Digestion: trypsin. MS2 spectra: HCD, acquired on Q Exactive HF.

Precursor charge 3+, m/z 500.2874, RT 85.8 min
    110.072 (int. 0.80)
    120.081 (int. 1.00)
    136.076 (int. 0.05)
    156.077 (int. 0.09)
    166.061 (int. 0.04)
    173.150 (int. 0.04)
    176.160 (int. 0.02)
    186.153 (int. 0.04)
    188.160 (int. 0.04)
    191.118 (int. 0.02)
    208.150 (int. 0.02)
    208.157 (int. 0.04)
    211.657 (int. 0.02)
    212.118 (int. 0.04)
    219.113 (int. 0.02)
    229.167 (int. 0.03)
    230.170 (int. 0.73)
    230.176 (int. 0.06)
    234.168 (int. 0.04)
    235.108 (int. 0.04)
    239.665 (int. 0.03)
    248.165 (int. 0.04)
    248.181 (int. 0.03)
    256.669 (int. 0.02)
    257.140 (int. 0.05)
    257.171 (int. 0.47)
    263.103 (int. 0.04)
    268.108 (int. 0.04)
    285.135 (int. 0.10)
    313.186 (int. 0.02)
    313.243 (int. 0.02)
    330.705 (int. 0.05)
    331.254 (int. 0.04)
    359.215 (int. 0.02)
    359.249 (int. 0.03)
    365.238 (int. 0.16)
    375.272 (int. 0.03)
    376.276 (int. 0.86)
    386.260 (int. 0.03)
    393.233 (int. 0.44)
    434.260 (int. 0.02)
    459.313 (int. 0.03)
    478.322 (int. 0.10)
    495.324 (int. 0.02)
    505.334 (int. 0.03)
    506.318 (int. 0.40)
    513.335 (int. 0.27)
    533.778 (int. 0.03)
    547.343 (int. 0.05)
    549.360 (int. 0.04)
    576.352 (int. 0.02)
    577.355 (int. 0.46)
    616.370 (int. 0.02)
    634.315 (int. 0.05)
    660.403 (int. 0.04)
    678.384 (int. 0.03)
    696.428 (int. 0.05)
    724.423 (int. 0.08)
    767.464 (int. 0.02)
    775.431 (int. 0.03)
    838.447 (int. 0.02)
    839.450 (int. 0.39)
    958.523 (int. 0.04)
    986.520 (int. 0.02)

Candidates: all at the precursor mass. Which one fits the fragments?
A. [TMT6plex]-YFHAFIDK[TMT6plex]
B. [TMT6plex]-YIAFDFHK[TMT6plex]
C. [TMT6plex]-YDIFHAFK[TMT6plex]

Option: B; peptide: [TMT6plex]-YIAFDFHK[TMT6plex].

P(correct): 99%
Peak annotations:
376.276 y1
513.335 y2
257.171 y2^2
660.403 y3
330.705 y3^2
775.431 y4
393.233 b1
506.318 b2
577.355 b3
724.423 b4
839.450 b5
986.520 b6
359.249 y1-NH3
495.324 y2-H2O
365.238 a1
478.322 a2
549.360 a3
696.428 a4
958.523 a6
191.118 internal AF-CO
219.113 internal AF
235.108 internal FD-CO
257.140 internal FH-CO
263.103 internal FD
285.135 internal FH
110.072 imm H
120.081 imm F
136.076 imm Y
230.170 tag ion